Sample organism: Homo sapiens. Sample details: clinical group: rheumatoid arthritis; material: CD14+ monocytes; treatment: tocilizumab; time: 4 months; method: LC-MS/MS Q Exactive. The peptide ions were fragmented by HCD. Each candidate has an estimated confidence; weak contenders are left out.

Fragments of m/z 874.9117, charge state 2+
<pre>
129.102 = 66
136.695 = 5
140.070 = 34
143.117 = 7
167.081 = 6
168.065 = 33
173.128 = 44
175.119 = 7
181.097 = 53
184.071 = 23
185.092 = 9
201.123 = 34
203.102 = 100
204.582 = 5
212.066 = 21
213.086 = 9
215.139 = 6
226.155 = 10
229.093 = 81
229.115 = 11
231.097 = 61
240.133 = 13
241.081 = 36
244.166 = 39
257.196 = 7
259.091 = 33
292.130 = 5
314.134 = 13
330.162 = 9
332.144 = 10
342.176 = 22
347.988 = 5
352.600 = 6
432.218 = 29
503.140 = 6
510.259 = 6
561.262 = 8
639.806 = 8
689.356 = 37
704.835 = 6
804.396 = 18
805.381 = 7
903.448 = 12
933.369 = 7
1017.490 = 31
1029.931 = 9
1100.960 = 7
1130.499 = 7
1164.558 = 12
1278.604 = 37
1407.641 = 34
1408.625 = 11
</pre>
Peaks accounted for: 175.119 y1; 432.218 y4; 561.262 y5; 689.356 y6; 903.448 y8; 1017.490 y9; 1164.558 y10; 1278.604 y11; 639.806 y11²⁺; 1407.641 y12; 229.093 b2; 342.176 b3; 212.066 b2-NH3
Best match: NNLENFNVDKEAGER (confident, 99%)
Calculated mass: 1747.8125 Da
Precursor error: -2.1 ppm
Bonds covered: 10 of 14
Protein: Glycogen [starch] synthase, muscle (GYS1, P13807)
Position in protein: 222-236
Species: Homo sapiens